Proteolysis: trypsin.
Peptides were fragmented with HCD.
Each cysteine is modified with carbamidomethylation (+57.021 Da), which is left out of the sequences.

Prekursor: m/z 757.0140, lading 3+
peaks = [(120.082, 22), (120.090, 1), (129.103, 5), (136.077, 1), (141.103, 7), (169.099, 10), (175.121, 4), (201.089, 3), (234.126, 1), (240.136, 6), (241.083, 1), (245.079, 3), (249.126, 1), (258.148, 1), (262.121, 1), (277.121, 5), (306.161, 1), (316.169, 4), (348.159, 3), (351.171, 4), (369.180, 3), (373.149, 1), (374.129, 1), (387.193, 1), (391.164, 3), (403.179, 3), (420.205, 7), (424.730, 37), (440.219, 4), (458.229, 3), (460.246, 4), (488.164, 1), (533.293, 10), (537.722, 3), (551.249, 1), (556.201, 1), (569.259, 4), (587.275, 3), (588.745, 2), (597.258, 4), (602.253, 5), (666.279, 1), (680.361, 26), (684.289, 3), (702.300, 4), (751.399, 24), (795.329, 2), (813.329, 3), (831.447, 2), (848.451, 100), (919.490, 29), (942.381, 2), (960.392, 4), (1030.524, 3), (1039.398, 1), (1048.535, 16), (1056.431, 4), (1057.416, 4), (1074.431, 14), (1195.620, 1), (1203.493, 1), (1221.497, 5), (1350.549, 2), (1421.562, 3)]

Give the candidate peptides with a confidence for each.
EKEAEDEENFEAPAFLNMR
Match confidence: high
Other candidates: none

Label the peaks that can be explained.
120.082 (immonium F), 141.103 (int AP-CO), 169.099 (int AP), 175.121 (y1), 201.089 (int EA), 234.126 (int NF-CO), 240.136 (b2-H2O), 245.079 (int ED), 249.126 (int FE-CO), 258.148 (b2), 262.121 (int NF), 277.121 (int FE), 306.161 (y2), 316.169 (int PAF), 348.159 (int FEA), 369.180 (b3-H2O), 387.193 (b3), 391.164 (int ENF), 403.179 (y3-NH3), 420.205 (y3), 424.730 (y7^2), 440.219 (b4-H2O), 458.229 (b4), 460.246 (y8^2), 488.164 (int DEEN), 533.293 (y4), 537.722 (b9^2), 569.259 (b5-H2O), 587.275 (b5), 602.253 (b10-H2O^2), 680.361 (y5), 684.289 (b6-H2O), 702.300 (b6), 751.399 (y6), 795.329 (b14^2), 813.329 (b7-H2O), 848.451 (y7), 919.490 (y8), 942.381 (b8-H2O), 960.392 (b8), 1030.524 (y9-H2O), 1048.535 (y9), 1056.431 (b9-H2O), 1057.416 (b9-NH3), 1074.431 (b9), 1195.620 (y10), 1203.493 (b10-H2O), 1221.497 (b10), 1350.549 (b11), 1421.562 (b12)

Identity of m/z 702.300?
The signal at m/z 702.300 is annotated b6: the first 6 residues (EKEAED), charge 1+.

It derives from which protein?
Cell division cycle-associated protein 2 (CDCA2, Q69YH5), residues 370 to 388.

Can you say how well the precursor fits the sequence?
With a calculated m/z of 757.0074, the error comes to +8.7 ppm.